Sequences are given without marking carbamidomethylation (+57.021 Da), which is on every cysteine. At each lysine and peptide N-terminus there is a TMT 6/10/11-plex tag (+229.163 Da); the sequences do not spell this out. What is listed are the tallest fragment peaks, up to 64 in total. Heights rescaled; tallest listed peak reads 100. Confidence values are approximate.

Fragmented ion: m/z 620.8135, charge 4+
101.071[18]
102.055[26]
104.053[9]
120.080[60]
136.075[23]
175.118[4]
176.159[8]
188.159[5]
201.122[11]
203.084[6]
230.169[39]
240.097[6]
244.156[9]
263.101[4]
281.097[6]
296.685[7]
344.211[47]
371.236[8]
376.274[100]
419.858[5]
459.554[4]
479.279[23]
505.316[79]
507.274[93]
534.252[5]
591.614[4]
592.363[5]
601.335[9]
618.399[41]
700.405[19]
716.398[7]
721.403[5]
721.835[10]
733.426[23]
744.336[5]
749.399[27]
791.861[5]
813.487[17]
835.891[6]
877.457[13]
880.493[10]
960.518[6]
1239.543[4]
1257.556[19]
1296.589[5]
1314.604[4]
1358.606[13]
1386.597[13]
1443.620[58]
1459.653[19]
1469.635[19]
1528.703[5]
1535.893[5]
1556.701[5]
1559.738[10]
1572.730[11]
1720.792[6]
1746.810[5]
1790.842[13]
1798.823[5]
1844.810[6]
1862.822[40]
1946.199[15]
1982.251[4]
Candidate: NYIEQVENETIFDLEK + a potassium ion in place of a proton (+37.956 Da) (site open)
ID confidence: probable
Other possibilities: none in contention
Source protein: Dynein axonemal heavy chain 7 (NEMVEDRAFT_v1g161999, A7RRR2)
Location: 531-546
Observed mass: 2479.225 Da
Assignments: 376.27: y1; 505.32: y2; 618.40: y3; 733.43: y4; 880.49: y5; 344.21: b1; 507.27: b2; 749.40: b4; 877.46: b5; 1257.56: b8; 1386.60: b9; 1862.82: b13; 244.16: y2-H2O(2+); 716.40: y4-NH3; 744.34: y10-NH3(2+); 1239.54: b8-H2O; 1469.64: b10-H2O; 1844.81: b13-H2O; 479.28: a2; 592.36: a3; 721.40: a4; 1358.61: a9; 263.10: FD internal; 534.25: YIEQ internal; 101.07: imm. Q; 102.06: imm. E; 120.08: imm. F; 136.08: imm. Y; 230.17: whole tag

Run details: The origin of the sample is Nematostella vectensis. Mesoglea decellularized with N-lauryl-sarcosinate and water washes; proteins solubilized in 1 M DTT at 90 °C, TCA precipitated, SP3 trypsin digestion, TMT10plex labelling pooled as TMT9plex, offline high pH RP fractionation, LC-MS/MS on Q Exactive. The sample: material: decellularized mesoglea (extracellular matrix). Digestion was done with trypsin. For these measurements the instrument was Q Exactive.